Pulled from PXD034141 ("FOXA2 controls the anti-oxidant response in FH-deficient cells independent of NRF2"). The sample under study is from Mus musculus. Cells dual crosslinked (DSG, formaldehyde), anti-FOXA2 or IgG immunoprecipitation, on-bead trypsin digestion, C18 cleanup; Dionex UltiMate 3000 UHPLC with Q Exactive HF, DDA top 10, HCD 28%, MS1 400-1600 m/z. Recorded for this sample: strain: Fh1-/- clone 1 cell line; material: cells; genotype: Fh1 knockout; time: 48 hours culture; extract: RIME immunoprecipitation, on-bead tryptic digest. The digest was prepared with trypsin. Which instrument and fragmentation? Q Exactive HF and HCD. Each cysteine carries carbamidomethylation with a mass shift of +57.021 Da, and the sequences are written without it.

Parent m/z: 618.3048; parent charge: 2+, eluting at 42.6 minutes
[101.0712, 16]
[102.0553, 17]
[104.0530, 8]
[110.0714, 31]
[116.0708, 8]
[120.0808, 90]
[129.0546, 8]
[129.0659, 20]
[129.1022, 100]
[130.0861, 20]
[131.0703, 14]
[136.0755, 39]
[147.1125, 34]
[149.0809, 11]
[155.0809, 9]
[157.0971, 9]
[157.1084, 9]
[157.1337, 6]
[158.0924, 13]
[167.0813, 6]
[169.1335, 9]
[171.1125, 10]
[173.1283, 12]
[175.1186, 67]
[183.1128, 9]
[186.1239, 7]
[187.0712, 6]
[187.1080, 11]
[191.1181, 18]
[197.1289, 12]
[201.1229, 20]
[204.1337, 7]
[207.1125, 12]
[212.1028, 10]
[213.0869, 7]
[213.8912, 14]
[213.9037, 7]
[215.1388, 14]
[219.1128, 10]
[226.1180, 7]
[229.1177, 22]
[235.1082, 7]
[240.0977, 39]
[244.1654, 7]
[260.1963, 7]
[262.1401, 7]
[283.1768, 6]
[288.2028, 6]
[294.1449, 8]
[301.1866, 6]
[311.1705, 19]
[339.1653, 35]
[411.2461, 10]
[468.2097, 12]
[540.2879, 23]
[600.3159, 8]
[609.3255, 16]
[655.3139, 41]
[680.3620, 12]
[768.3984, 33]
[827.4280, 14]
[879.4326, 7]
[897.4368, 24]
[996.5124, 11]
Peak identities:
y1: 175.1186
y5: 655.3139
b2: 240.0977
b3: 339.1653
y6: 768.3984
H immonium: 110.0714
y7: 897.4368
y4: 540.2879
a3: 311.1705
E immonium: 102.0553
Q immonium: 101.0712
y1-NH3: 158.0924
b4: 468.2097
y8: 996.5124
y3: 411.2461
a2: 212.1028
y1-H2O: 157.1084
y7-H2O: 879.4326
Top hit: [-17.0265]-QQVELDEVHR
Match confidence: 99%
Calculated monoisotopic mass: 1234.5942 Da; Error: +0.7 ppm; Matched intensity: 37%; Protein match: Centrosomal protein of 131 kDa (Cep131, Q62036); Species: Mus musculus